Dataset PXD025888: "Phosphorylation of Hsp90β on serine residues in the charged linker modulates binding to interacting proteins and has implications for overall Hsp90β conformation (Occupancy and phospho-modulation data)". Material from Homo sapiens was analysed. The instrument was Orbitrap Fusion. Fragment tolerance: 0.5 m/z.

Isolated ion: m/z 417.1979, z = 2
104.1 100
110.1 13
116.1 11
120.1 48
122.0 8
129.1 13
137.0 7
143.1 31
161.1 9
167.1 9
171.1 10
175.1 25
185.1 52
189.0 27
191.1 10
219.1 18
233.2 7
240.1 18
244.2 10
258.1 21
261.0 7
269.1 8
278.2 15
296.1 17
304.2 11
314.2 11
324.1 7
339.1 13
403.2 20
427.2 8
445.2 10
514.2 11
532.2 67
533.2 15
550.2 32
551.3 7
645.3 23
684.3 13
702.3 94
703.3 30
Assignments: y1+ = 185.1, y2+ = 314.2, y3+ = 445.2, y4+ = 532.2, y5+ = 645.3, y6+ = 702.3, b2+ = 189.0, y1-H2O+ = 167.1, y2-H2O+ = 296.1, y3-H2O+ = 427.2, y4-H2O+ = 514.2, y6-H2O+ = 684.3, b2-H2O+ = 171.1, a2+ = 161.1, y4+ M+1 = 533.2, y6+ M+1 = 703.3
ID: MGLSMER(+10.01)
Match probability: 99%
Theoretical neutral mass: 832.3811 Da
Error: +0.2 ppm
Share of listed intensity explained: 47%
Protein: Heterogeneous nuclear ribonucleoprotein M (HNRNPM, P52272)
Protein positions: 525-531
Taxon: Homo sapiens
Neutral mass: 832.381 Da
Residues whose order the peaks leave open: none